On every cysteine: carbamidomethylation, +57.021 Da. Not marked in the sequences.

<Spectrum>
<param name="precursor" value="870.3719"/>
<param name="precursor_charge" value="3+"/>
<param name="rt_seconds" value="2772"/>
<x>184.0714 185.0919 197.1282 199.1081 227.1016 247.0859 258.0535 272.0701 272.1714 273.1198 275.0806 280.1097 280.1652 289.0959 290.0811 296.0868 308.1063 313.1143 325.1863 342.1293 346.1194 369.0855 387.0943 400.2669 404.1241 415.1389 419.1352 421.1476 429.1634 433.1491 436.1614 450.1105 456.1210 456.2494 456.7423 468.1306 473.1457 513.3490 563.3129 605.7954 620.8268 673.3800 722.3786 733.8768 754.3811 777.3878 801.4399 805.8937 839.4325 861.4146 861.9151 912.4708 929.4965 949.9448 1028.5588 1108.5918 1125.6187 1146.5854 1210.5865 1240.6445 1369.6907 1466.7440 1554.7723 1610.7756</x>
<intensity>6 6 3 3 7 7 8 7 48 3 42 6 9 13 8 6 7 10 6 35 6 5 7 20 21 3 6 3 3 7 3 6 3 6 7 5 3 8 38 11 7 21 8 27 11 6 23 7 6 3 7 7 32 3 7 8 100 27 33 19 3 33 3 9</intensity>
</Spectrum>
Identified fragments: 185.0919 int. SP, 197.1282 int. PV, 199.1081 int. PE-CO, 227.1016 int. PE, 247.0859 a2, 258.0535 b2-NH3, 272.0701 int. CE-H2O, 272.1714 y2, 273.1198 int. QGS, 275.0806 b2, 280.1097 int. CF-CO, 289.0959 int. CQ, 290.0811 int. CE, 308.1063 int. CF, 325.1863 int. PVQ, 342.1293 int. PED, 346.1194 int. CQG, 387.0943 b3-NH3, 400.2669 y3, 404.1241 b3, 429.1634 int. SPED, 433.1491 int. CQGS, 436.1614 int. FCQ, 450.1105 int. CEC, 456.7423 y7-NH3(2+), 513.3490 y4, 563.3129 y9(2+), 620.8268 y10(2+), 673.3800 y5, 733.8768 y12(2+), 777.3878 y13(2+), 801.4399 y6, 805.8937 y14(2+), 861.4146 y15-NH3(2+), 912.4708 y7-NH3, 929.4965 y7, 949.9448 y16(2+), 1028.5588 y8, 1108.5918 y9-NH3, 1125.6187 y9, 1240.6445 y10, 1369.6907 y11, 1466.7440 y12
Peptide: NCECFCQGSPEDPVQQCIKPR
How sure: firm
Alternative assignments: none close
Mods: only the fixed ones
Error: +0.4 ppm
Explained intensity: 78%
Bonds covered: 16 of 20
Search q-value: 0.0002
From protein: Metalloendopeptidase (DPMN_149958, A0A9D4FCS7)
Residues: 1066-1086
Taxon: Dreissena polymorpha
Observed mass: 2608.094 Da

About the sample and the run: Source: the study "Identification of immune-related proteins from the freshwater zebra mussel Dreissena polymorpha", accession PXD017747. The sample was taken from Dreissena polymorpha. Proteins were digested with trypsin. Mass spectrometer used: Q Exactive HF.